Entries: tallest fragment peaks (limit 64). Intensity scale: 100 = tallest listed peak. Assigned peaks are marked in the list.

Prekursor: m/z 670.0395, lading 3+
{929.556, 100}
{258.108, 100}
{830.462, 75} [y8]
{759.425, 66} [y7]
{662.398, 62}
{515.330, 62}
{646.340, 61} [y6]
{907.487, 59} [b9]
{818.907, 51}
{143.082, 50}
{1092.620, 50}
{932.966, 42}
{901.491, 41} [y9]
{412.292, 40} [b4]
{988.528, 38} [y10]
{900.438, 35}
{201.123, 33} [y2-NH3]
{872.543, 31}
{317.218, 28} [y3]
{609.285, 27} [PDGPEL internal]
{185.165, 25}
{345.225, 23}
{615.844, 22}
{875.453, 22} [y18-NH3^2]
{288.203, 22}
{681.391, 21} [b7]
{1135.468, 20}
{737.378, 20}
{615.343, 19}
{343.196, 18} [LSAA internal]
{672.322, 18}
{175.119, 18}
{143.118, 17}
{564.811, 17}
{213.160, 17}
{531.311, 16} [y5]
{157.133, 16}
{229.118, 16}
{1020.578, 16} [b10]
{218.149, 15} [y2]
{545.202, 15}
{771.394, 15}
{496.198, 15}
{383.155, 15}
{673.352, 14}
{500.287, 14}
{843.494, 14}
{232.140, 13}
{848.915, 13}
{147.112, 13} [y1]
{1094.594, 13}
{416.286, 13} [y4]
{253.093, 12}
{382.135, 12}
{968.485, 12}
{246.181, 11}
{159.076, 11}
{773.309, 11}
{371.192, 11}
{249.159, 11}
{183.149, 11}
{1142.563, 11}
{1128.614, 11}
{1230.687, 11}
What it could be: {"KLGLPDGPELSAAIDDVVAK": 0.99}
Molecular formula: C89H150N22O30
Precursor error: +3.9 ppm
Bond coverage: 13 of 19
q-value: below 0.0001
Residues the ladder does not order: K1-L4, P5-G7, P8-E9
Further peaks fit a co-eluting peptide: AADLYEDHYGPIFGILGR, 3+, precursor 669.67. Ions: 143.082 b2; 175.119 y1; 232.140 y2; 258.108 b3; 345.225 y3; 371.192 b4; 515.330 y5; 662.398 y6; 929.556 y9; 1092.620 y10; 1135.468 b10

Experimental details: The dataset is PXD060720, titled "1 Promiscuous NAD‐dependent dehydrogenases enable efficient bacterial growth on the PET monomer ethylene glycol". The material is from Paracoccus denitrificans SD1. Sample details: material: cells. Protease: trypsin. Recorded with HCD fragmentation (instrument: Orbitrap Exploris 480).